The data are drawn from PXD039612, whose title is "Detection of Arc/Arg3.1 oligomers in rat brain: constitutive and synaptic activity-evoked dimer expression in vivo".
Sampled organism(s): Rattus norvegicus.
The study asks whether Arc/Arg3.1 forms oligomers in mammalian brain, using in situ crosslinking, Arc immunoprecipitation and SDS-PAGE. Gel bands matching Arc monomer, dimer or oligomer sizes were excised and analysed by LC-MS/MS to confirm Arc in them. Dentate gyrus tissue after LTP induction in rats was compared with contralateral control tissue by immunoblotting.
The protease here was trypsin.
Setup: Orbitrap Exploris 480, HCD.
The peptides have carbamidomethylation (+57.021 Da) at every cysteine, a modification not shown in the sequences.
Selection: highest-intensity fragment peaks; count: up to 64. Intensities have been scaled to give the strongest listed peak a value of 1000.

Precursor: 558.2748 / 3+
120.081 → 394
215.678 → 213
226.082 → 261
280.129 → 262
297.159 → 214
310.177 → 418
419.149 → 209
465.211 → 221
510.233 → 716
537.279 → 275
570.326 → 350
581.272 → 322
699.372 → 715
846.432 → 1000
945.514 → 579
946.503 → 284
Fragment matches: 120.081 is imm F | 226.082 is b2 | 297.159 is a3 | 310.177 is y2 | 510.233 is b5 | 570.326 is y4 | 581.272 is b6 | 699.372 is y5 | 846.432 is y6 | 945.514 is y7
Best hit: (-17.03)-QNVNAAM(+15.99)VFEFLYK [very strong, 99%]
Mods: cyclisation to pyroglutamate on the N-terminus and oxidation on M7
Calculated mass: 1671.7967 Da
Precursor error: +3.5 ppm
Intensity explained: 77%
Cleavages seen: 8 of 13
Source protein: AP-2 complex subunit mu (Ap2m1, P84092)
Protein positions: 71-84
Organism: Rattus norvegicus
Precursor neutral mass: 1671.803 Da